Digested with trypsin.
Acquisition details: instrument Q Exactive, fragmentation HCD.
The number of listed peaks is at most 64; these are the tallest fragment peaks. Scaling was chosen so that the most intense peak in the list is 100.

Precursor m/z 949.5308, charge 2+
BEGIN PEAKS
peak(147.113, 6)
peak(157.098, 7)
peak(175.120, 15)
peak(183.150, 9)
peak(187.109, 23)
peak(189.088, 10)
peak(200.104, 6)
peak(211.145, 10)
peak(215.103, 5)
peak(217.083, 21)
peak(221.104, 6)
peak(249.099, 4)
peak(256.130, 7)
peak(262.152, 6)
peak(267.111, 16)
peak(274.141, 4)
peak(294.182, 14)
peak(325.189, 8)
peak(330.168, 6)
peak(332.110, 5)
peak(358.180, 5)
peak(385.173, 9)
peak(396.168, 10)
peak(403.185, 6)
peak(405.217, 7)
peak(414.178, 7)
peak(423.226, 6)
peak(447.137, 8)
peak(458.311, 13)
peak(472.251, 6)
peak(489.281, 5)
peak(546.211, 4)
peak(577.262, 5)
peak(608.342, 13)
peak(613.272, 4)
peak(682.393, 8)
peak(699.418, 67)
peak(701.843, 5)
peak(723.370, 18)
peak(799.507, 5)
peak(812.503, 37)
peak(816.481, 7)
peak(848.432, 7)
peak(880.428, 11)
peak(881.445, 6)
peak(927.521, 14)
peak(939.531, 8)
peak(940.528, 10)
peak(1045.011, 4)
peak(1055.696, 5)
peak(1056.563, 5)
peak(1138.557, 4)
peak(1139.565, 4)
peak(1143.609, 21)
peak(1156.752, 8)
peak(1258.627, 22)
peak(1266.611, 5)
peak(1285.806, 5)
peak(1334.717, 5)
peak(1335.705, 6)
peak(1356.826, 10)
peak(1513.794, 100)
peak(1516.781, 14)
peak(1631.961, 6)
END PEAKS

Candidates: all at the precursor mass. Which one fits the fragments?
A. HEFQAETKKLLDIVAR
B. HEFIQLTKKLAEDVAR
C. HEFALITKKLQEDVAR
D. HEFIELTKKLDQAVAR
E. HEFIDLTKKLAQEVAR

Answer: A
Series b and y, matched ions: 12 for A, 5 for B, 6 for C, 5 for D and 5 for E.

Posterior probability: 99%
Fragment ions: 267.111 -> b2, 175.120 -> y1, 458.311 -> y4, 1356.826 -> y12, 940.528 -> prec-H2O 2+, 396.168 -> b3-H2O, 1156.752 -> y10, 414.178 -> b3, 816.481 -> y14 2+, 1631.961 -> y14, 799.507 -> y7, 1285.806 -> y11, 1055.696 -> y9, 613.272 -> b5, 249.099 -> b2-H2O